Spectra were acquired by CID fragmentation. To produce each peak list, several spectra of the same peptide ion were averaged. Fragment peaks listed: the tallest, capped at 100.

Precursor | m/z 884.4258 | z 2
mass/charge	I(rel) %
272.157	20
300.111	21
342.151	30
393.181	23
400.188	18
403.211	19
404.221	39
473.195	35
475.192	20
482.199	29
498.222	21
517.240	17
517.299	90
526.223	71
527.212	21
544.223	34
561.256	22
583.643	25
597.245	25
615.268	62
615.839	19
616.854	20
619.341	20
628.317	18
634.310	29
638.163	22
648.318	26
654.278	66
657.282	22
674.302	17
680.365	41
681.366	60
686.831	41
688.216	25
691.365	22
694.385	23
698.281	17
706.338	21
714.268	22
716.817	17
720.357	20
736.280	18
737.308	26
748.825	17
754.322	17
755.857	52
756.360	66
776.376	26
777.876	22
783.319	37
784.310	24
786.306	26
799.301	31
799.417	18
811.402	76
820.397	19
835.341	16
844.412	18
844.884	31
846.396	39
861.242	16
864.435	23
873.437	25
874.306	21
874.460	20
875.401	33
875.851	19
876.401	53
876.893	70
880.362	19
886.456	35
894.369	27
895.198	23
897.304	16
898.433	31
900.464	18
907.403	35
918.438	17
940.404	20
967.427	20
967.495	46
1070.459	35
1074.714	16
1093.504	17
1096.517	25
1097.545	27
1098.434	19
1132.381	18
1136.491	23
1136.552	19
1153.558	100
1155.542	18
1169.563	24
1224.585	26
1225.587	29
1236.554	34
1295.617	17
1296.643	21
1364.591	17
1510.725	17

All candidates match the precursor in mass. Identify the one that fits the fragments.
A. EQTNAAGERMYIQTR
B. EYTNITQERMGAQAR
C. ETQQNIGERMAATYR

Candidate A, EQTNAAGERMYIQTR.

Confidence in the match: secure
Ion assignments: y3 (404.221); y4 (517.299); y5 (680.365); y6 (811.402); y7 (967.495); y8 (1096.517); y9 (1153.558); y10 (1224.585); y11 (1295.617); y11++ (648.318); y13 (1510.725); y13++ (755.857); b4 (473.195); b5 (544.223); b6 (615.268); b12 (1364.591); y9-NH3 (1136.552); b5-H2O (526.223); b5-NH3 (527.212); b6-H2O (597.245); b7-H2O (654.278); b8-H2O (783.319); b8-NH3 (784.310); b9-NH3 (940.404); b10-H2O (1070.459); b12-NH3++ (674.302); p-H2O++ (875.401); y13++ isotope (756.360); y10 isotope (1225.587)